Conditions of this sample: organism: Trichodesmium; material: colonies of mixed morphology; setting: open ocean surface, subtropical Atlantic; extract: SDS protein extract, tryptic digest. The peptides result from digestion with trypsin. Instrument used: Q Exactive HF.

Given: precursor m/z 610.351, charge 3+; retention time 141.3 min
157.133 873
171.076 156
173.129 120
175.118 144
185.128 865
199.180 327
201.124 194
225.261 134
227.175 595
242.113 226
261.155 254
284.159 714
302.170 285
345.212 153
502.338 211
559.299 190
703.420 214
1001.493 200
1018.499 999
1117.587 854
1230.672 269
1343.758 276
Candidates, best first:
1. LATSIILVAEDNSLKNK (confidence 99%)
Modifications: none
Formula: C80H141N21O27
Monoisotopic mass: 1828.0306 Da
Explained intensity: 90%
Backbone bonds with an ion: 8 of 16
Precursor neutral mass: 1828.031 Da
Fragment ions: 261.155 y(2)+, 502.338 y(4)+, 703.420 y(6)+, 1018.499 y(9)+, 1117.587 y(10)+, 559.299 y(10)++, 1230.672 y(11)+, 1343.758 y(12)+, 185.128 b(2)+, 1001.493 y(9)-NH3+, 157.133 a(2)+, 173.129 int SI-CO, 199.180 int II-CO, 201.124 int SI, 227.175 int II, 284.159 int TSI-H2O, 302.170 int TSI